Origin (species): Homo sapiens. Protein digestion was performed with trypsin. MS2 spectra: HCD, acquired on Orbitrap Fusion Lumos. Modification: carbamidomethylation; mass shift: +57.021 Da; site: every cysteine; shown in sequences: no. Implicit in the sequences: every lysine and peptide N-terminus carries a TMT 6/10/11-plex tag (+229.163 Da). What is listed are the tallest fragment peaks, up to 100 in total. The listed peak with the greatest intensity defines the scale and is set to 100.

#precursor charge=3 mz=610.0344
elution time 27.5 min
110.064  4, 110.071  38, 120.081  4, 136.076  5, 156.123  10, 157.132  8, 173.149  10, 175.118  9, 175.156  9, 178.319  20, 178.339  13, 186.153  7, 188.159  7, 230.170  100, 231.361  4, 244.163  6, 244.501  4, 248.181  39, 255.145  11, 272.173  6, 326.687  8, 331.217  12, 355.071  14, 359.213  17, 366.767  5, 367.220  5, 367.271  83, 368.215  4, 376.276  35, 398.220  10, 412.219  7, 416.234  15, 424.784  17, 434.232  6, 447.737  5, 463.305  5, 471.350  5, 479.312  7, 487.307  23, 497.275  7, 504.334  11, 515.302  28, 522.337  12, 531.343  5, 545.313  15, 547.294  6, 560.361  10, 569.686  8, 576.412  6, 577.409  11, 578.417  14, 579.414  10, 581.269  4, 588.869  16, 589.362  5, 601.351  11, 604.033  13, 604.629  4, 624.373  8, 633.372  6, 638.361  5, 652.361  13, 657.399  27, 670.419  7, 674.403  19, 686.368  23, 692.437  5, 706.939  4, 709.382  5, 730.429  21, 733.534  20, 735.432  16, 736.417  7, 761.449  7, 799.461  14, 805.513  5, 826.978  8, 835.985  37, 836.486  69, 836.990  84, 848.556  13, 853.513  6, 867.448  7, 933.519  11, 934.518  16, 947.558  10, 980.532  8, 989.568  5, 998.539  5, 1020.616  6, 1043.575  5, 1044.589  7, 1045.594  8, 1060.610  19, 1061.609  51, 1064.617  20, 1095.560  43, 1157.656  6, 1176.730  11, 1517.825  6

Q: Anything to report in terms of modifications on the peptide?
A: Yes, it is modified: deamidation on N9.

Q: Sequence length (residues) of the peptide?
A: Its length is 11 residues.

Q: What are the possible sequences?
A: EGVHGGTLN[+0.9840]KK 99%

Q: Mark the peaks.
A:
| m/z | ion |
|---|---|
| 110.071 | imm(H) |
| 230.170 | whole tag |
| 326.687 | b4^2 |
| 331.217 | a1 |
| 359.213 | b1 |
| 367.271 | y2^2 |
| 376.276 | y1 |
| 398.220 | b2-18 |
| 416.234 | b2 |
| 424.784 | y3^2 |
| 434.232 | b7^2 |
| 487.307 | a3 |
| 515.302 | b3 |
| 560.361 | y6^2 |
| 588.869 | y7^2 |
| 604.033 | precursor-18^3 |
| 652.361 | b4 |
| 657.399 | y8^2 |
| 706.939 | y9^2 |
| 709.382 | b5 |
| 733.534 | y2 |
| 735.432 | y10^2 |
| 848.556 | y3 |
| 867.448 | b7 |
| 980.532 | b8 |
| 1095.560 | b9 |
| 1176.730 | y7 |

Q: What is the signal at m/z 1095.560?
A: mz=1095.560; ion=b9; description=the first 9 residues (EGVHGGTLN), charge 1+